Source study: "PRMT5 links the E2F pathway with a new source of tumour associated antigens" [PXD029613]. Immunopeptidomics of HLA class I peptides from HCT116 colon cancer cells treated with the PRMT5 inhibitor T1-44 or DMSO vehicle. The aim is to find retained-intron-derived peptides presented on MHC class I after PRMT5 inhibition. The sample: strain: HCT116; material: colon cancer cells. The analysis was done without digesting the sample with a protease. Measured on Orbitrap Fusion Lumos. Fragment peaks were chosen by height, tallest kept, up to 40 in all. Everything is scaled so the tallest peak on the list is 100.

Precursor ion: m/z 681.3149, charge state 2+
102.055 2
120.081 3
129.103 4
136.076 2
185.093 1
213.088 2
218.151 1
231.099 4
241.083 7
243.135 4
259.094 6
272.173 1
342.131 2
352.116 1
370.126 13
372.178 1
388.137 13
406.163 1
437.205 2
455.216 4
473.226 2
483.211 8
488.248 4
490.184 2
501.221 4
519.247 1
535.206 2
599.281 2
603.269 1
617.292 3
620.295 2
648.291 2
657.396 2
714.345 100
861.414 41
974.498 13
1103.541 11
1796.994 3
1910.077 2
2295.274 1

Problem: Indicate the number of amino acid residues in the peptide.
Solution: It has 11 residues.

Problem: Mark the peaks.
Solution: 714.345: y6+, 861.414: y7+, 974.498: y8+, 370.126: b3-H2O+, 388.137: b3+, 1103.541: y9+, 483.211: b4-H2O+, 241.083: b2-H2O+, 259.094: b2+, 501.221: b4+, 231.099: a2+, 488.248: y4+, 243.135: internal EL, 617.292: y5+, 120.081: imm F, 599.281: y5-H2O+, 102.055: a1+, 620.295: a5+, 648.291: b5+, 473.226: a4+, 372.178: internal EEL, 272.173: y2+, 519.247: internal EELF

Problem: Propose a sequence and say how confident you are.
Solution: EEELFPESERP (99%)